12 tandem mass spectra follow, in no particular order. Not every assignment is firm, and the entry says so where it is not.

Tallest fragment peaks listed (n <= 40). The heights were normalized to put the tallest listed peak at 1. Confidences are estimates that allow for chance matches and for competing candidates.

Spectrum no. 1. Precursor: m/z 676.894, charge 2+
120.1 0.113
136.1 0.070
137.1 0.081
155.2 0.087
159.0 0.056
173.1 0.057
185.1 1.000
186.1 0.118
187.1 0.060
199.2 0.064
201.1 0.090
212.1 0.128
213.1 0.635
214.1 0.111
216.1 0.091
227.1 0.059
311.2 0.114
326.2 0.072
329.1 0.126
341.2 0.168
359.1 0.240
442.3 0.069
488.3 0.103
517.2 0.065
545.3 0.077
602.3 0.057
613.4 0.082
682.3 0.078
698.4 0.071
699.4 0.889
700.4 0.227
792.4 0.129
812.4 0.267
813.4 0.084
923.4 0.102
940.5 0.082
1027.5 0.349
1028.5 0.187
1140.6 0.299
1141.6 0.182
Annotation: y1 (155.2); y2 (341.2); y3 (488.3); y4 (602.3); y5 (699.4); y6 (812.4); y7 (940.5); y8 (1027.5); y9 (1140.6); b2 (213.1); b3 (326.2); y1-H2O (137.1); y5-NH3 (682.3); y7-NH3 (923.4); a2 (185.1); imm F (120.1); imm W (159.0); y5 13C (700.4); y6 13C (813.4); y8 13C (1028.5); y9 13C (1141.6)
Ranked matches:
#1 LVLSQLPNFWK(+8.01), very high, 99%
Modifications: a heavy SILAC label on K11; Species: Homo sapiens; Precursor neutral mass: 1351.773 Da

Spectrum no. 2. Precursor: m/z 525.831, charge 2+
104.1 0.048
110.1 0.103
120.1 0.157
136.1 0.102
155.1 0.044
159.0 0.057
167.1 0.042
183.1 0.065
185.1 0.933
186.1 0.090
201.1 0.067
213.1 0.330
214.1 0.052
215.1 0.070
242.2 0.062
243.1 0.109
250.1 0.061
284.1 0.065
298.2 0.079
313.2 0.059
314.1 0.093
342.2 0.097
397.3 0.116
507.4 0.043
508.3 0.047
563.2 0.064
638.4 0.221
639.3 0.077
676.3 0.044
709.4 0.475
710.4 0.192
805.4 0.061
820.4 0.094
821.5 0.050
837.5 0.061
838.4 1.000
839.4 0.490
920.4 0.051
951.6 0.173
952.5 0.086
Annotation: y2 (298.2); y3 (397.3); y5 (638.4); y6 (709.4); y7 (838.4); y8 (951.6); b2 (213.1); b3 (342.2); y1-H2O (167.1); y4-H2O (507.4); y7-H2O (820.4); a3 (314.1); y1 or a2 (185.1); y5 13C (639.3); y6 13C (710.4); y7 13C (839.4); y8 13C (952.5)
Ranked matches:
#1 VLEALQVLR(+10.01), very high, 99%
Modifications: a heavy SILAC label on R9; Species: Homo sapiens; Precursor neutral mass: 1049.647 Da

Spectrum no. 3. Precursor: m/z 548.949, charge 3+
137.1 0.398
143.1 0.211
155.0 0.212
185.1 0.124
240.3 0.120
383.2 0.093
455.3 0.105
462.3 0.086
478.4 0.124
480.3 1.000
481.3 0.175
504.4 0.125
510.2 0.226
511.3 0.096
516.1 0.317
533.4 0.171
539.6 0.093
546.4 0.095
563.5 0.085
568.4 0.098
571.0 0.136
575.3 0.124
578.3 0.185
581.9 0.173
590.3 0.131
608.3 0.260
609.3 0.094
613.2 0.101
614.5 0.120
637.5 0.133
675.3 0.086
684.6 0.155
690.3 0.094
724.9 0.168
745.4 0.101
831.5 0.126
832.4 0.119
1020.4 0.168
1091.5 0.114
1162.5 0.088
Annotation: y1 (185.1); y3 (383.2); y4 (480.3); y5 (608.3); y6 (745.4); y7 (832.4); y9 (1020.4); y10 (1091.5); y10++ (546.4); y11 (1162.5); y11++ (581.9); y14++ (724.9); y15+++ (516.1); y4-H2O (462.3); y5-H2O (590.3); y4 13C (481.3); y5 13C (609.3)
Ranked matches:
#1 VPGTQAASTSHQPPTR(+10.01), very high, 99%
Modifications: a heavy SILAC label on R16; Species: Homo sapiens; Precursor neutral mass: 1643.825 Da

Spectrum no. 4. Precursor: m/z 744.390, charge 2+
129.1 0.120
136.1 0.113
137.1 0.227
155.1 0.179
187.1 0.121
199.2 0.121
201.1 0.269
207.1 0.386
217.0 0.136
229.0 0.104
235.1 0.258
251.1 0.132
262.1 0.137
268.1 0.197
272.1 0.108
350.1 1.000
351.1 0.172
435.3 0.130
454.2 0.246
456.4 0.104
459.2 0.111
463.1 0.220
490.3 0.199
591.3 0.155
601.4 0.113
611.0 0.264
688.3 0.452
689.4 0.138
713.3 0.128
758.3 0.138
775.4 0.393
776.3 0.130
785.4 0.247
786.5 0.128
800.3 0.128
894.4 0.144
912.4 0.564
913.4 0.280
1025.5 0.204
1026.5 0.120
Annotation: y1 (155.1); y2 (268.1); y4 (454.2); y5 (591.3); y6 (688.3); y7 (775.4); y8 (912.4); y9 (1025.5); b2 (235.1); b3 (350.1); b4 (463.1); b6 (713.3); b7 (800.3); y1-H2O (137.1); y2-NH3 (251.1); y7-NH3 (758.3); y8-H2O (894.4); b2-H2O (217.0); a2 (207.1); a4 (435.3); b3 13C (351.1); y6 13C (689.4); y7 13C (776.3); y8 13C (913.4); y9 13C (1026.5)
Ranked matches:
#1 SFDLIHSPHGELK(+8.01), very high, 99%
Modifications: a heavy SILAC label on K13; Species: Homo sapiens; Precursor neutral mass: 1486.765 Da

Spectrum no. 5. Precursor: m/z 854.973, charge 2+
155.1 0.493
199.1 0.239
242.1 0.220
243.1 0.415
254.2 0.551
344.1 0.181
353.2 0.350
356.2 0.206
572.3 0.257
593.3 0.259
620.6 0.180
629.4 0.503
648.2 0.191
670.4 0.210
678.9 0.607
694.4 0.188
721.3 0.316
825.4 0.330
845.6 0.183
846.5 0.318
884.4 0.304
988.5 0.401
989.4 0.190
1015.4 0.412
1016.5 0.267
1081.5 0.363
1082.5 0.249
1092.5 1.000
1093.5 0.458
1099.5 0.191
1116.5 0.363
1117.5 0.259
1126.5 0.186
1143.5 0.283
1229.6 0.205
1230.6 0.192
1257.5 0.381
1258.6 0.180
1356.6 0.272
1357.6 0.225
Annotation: y1 (155.1); y2 (254.2); y3 (353.2); y6 (694.4); y7 (825.4); y8 (988.5); y9 (1116.5); y10 (1229.6); b5 (593.3); b6 (721.3); b7 (884.4); b8 (1015.4); b9 (1143.5); b9++ (572.3); b10 (1257.5); b10++ (629.4); b11 (1356.6); b11++ (678.9); y9-NH3 (1099.5); b9-NH3 (1126.5); y8 13C (989.4); b8 13C (1016.5); y9 13C (1117.5); y10 13C (1230.6); b10 13C (1258.6)
Ranked matches:
#1 K(+8.01)TNQLQYMQNVVVK(+8.01), very high, 99%
Modifications: a heavy SILAC label on K1 and a heavy SILAC label on K14; Species: Homo sapiens; Precursor neutral mass: 1707.931 Da

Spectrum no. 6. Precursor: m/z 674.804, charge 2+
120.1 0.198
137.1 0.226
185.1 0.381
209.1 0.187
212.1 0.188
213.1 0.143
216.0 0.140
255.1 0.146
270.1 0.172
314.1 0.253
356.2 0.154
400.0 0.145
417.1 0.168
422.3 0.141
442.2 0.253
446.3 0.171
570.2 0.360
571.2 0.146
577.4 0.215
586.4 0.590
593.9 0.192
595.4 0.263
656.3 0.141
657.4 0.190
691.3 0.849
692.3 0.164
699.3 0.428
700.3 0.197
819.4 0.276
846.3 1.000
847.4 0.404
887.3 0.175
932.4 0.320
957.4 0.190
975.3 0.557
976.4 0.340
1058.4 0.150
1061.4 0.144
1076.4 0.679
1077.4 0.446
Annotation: y1 (185.1); y2 (314.1); y3 (442.2); y4 (570.2); y5 (699.3); y6 (846.3); y7 (975.3); y8 (1076.4); y7-H2O (957.4); y8-H2O (1058.4); y9-H2O++ (593.9); b3-H2O (255.1); b4-H2O (356.2); imm F (120.1); y4 13C (571.2); y5 13C (700.3); y6 13C (847.4); y7 13C (976.4); y8 13C (1077.4)
Ranked matches:
#1 GSQTEFEQQER(+10.01), very high, 99%
Modifications: a heavy SILAC label on R11; Species: Homo sapiens; Precursor neutral mass: 1347.593 Da

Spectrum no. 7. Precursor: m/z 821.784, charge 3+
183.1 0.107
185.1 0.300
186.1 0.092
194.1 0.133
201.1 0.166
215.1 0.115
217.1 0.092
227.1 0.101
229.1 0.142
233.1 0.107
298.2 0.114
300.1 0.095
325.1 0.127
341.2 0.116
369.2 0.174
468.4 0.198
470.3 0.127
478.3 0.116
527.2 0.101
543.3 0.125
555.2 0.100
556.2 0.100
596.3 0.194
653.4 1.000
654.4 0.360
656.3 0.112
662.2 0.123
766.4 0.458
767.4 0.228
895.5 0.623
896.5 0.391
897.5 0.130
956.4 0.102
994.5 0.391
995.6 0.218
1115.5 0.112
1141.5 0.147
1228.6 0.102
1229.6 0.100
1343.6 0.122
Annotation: y1 (185.1); y2 (298.2); y3 (369.2); y4 (468.4); y5 (596.3); y6 (653.4); y7 (766.4); y8 (895.5); y9 (994.5); y10 (1141.5); y11 (1228.6); y12 (1343.6); b2 (194.1); b3 (341.2); b12++ (662.2); y6 13C (654.4); y7 13C (767.4); y8 13C (896.5); y9 13C (995.6)
Ranked matches:
#1 GK(+8.01)FPVQLENVDSFVELGQVALR(+10.01), very high, 99%
Modifications: a heavy SILAC label on K2 and a heavy SILAC label on R22; Species: Homo sapiens; Precursor neutral mass: 2462.330 Da

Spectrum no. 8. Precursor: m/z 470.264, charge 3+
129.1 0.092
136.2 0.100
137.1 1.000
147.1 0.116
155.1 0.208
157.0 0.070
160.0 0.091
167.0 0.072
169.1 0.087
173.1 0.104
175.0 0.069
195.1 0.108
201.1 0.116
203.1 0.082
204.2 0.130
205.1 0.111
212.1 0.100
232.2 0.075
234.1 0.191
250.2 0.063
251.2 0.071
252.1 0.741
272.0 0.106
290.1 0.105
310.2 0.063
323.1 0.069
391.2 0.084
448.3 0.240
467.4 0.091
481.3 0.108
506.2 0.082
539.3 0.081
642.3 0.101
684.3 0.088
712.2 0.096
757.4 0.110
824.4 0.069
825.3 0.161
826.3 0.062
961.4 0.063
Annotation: y1 (155.1); y2 (252.1); y4 (448.3); y6 (642.3); y7 (757.4); b2 (250.2); b3++ (169.1); b5 (539.3); b8 (824.4); b9 (961.4); b9++ (481.3); y1-H2O (137.1); y2-H2O (234.1); b2-H2O (232.2)
Ranked matches:
#1 K(+8.01)ISSDLDGHPVPK(+8.01), very high, 99%
Modifications: a heavy SILAC label on K1 and a heavy SILAC label on K13; Species: Homo sapiens; Precursor neutral mass: 1407.770 Da

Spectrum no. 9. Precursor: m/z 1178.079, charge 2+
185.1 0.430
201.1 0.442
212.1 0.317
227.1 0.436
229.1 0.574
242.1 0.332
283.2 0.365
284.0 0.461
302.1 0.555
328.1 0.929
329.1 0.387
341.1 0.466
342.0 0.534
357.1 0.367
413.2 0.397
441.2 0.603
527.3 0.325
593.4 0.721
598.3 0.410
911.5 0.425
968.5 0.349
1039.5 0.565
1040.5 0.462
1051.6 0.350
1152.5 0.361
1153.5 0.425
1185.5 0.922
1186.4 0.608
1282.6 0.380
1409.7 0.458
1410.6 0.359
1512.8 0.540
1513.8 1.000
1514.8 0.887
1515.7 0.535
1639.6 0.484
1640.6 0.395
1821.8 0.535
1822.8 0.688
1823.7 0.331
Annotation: y1 (185.1); y2 (242.1); y3 (341.1); y4 (527.3); y5 (598.3); y8 (968.5); y9 (1039.5); y10 (1152.5); y12 (1409.7); y15 (1821.8); y15++ (911.5); b3 (302.1); b2-H2O (227.1); b3-H2O (284.0); b10-H2O (1185.5); y9 13C (1040.5); b10-H2O 13C (1186.4); y12 13C (1410.6); y15 13C (1822.8)
Ranked matches:
#1 LMGMTPWEQELAQLEAWVGR(+10.01), very high, 99%
Modifications: a heavy SILAC label on R20; Species: Homo sapiens; Precursor neutral mass: 2354.143 Da

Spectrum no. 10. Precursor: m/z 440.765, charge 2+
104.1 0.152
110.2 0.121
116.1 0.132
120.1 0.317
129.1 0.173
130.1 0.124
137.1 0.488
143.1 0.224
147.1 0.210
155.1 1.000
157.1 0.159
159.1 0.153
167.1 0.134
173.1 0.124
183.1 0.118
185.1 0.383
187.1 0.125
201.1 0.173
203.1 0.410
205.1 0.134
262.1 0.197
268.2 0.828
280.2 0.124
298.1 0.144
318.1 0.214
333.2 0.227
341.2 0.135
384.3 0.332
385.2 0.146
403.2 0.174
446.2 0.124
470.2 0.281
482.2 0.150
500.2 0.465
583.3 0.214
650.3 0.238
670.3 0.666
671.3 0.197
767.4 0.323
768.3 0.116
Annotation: y1 (155.1); y2 (268.2); y4 (470.2); y5 (583.3); y6 (670.3); y7 (767.4); y7++ (384.3); b3 (298.1); y1-H2O (137.1); b3-H2O (280.2); a2 (183.1); y6 13C (671.3); y7 13C (768.3)
Ranked matches:
#1 IPSISDLK(+8.01), very high, 99%
Modifications: a heavy SILAC label on K8; Species: Homo sapiens; Precursor neutral mass: 879.515 Da

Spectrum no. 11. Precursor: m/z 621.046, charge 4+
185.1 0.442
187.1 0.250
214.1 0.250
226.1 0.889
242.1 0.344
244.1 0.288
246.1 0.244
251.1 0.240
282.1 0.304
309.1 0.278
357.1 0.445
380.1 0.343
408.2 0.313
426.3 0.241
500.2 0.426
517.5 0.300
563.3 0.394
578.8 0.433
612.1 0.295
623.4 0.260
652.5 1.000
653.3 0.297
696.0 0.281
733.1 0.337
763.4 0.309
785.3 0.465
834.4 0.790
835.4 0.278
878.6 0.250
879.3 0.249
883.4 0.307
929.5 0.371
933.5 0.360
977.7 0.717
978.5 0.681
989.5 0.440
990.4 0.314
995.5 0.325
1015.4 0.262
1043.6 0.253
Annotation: no ion series assigned
Ranked matches: unidentified
Precursor neutral mass: 2480.155 Da

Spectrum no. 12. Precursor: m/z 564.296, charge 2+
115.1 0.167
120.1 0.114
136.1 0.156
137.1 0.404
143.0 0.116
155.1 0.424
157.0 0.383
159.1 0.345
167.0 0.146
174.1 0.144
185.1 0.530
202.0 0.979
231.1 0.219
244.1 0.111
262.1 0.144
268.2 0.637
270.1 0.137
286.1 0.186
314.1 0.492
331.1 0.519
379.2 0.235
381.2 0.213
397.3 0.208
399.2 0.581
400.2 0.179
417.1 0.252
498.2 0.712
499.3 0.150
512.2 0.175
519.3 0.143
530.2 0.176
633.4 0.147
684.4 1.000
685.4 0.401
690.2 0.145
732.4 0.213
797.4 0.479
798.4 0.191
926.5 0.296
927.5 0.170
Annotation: y1 (155.1); y2 (268.2); y3 (397.3); y4 (498.2); y5 (684.4); y6 (797.4); y6++ (399.2); y7 (926.5); b2 (202.0); b3 (331.1); y1-H2O (137.1); y3-H2O (379.2); b2-NH3 (185.1); b3-NH3 (314.1); a2 (174.1); imm W (159.1); y4 13C (499.3); y5 13C (685.4); y6 13C (798.4); y7 13C (927.5)
Ranked matches:
#1 SNELWTEIK(+8.01), very high, 99%
Modifications: a heavy SILAC label on K9; Species: Homo sapiens; Precursor neutral mass: 1126.577 Da

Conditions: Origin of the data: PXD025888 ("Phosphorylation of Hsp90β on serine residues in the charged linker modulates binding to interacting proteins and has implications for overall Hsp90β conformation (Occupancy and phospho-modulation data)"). Derived from Homo sapiens. Acquired on Orbitrap Fusion. Low-resolution MS/MS; allow 0.5 m/z on fragment masses.